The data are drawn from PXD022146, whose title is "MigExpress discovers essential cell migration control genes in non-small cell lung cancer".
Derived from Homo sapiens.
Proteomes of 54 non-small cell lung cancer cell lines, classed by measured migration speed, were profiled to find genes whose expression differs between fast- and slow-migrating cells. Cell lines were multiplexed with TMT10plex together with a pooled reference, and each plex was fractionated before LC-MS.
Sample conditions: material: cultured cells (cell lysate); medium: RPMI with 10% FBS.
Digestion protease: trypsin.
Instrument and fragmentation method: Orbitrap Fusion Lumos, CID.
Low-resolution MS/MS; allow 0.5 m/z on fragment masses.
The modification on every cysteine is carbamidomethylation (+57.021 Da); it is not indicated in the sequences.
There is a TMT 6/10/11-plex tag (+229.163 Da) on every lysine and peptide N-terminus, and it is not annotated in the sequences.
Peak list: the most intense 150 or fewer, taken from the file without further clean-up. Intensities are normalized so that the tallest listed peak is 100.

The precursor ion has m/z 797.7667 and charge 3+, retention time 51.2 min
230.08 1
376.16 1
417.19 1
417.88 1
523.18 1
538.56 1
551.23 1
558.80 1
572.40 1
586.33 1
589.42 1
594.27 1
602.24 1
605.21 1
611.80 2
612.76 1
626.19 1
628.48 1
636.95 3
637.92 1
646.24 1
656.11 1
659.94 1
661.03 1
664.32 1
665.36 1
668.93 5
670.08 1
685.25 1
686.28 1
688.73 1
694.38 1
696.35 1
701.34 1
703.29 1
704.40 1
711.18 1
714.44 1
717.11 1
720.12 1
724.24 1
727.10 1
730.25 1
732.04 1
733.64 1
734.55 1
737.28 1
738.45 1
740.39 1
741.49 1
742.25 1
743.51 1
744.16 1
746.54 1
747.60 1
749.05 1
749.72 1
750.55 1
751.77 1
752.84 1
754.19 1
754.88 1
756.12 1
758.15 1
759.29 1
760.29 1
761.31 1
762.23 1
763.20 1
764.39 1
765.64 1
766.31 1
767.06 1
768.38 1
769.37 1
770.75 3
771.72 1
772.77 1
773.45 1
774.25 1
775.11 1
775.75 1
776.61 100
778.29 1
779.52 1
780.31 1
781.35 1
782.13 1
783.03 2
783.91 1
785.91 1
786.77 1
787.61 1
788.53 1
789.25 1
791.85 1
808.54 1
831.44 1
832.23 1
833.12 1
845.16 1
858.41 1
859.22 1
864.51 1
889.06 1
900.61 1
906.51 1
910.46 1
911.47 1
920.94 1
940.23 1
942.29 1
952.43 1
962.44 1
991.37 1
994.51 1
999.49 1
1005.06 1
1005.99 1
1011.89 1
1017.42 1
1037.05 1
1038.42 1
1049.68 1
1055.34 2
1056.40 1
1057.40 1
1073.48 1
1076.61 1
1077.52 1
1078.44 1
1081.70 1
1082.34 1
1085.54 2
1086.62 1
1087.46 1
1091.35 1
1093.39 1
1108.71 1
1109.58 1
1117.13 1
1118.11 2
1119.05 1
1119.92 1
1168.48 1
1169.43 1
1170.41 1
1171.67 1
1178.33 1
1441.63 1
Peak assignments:
y9^2 668.93
b7 1055.34
b7 13C 1056.40
Hits:
* SSFIIYDIMNELM(ox)GKR	0.35
* SSFIIYDIM(ox)NELMGKR	0.25
Observed mass: 2390.278 Da